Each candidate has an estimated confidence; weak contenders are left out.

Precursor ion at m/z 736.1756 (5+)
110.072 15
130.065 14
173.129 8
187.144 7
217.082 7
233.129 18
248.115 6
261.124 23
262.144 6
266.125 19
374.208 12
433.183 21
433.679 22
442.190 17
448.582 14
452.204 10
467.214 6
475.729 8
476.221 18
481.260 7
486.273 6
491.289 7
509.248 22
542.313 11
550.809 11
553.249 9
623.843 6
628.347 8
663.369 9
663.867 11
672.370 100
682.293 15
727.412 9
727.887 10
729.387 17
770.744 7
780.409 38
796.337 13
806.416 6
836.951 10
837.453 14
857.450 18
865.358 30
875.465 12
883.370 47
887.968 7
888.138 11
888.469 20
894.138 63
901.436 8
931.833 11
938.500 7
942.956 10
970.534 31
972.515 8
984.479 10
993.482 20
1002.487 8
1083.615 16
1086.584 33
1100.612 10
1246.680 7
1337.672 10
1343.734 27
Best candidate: GAHWTENSLGNSLHPTVTTISEPYIIQTHTKDK picked at isotope +1
Probability: 90%
Lower-ranked matches: -
Modifications: none
Monoisotopic mass: 3674.8329 Da
Share of listed intensity explained: 77%
From protein: Leucine-rich repeat-containing protein 4 (LRRC4, Q9HBW1)
Protein positions: 615-647
Measured neutral mass: 3675.842 Da (M+1 peak)
Assigned peaks:
110.072 15 imm. H
130.065 14 ?
173.129 8 ?
187.144 7 ?
217.082 7 internal SE
233.129 18 internal PY-CO
248.115 6 b(3)-H2O
261.124 23 internal PY
262.144 6 ?
266.125 19 b(3)
374.208 12 internal PYI
433.183 21 b(8)-H2O 2+
433.679 22 b(8)-NH3 2+
442.190 17 b(8) 2+
448.582 14 y(11) 3+
452.204 10 b(4)
467.214 6 ?
475.729 8 ?
476.221 18 ?
481.260 7 ?
486.273 6 ?
491.289 7 ?
509.248 22 ?
542.313 11 y(9) 2+
550.809 11 ?
553.249 9 b(5)
623.843 6 y(10) 2+
628.347 8 y(5)
663.369 9 y(11)-H2O 2+
663.867 11 y(11)-H2O 2+ isotope
672.370 100 y(11) 2+
682.293 15 b(6)
727.412 9 ?
727.887 10 y(12)-H2O 2+
729.387 17 y(6)
770.744 7 ?
780.409 38 y(13) 2+
796.337 13 b(7)
806.416 6 ?
836.951 10 y(14) 2+
837.453 14 y(14) 2+ isotope
857.450 18 y(7)
865.358 30 b(8)-H2O
875.465 12 ?
883.370 47 b(8)
887.968 7 ?
888.138 11 ?
888.469 20 ?
894.138 63 y(24) 3+
901.436 8 b(17) 2+
931.833 11 y(25) 3+
938.500 7 ?
942.956 10 b(18)-H2O 2+
970.534 31 y(8)
972.515 8 ?
984.479 10 ?
993.482 20 b(19)-H2O 2+
1002.487 8 b(19) 2+
1083.615 16 y(9)
1086.584 33 y(19) 2+
1100.612 10 ?
1246.680 7 y(10)
1337.672 10 ?
1343.734 27 y(11)

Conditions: The sample comes from Homo sapiens. Fragmented using HCD.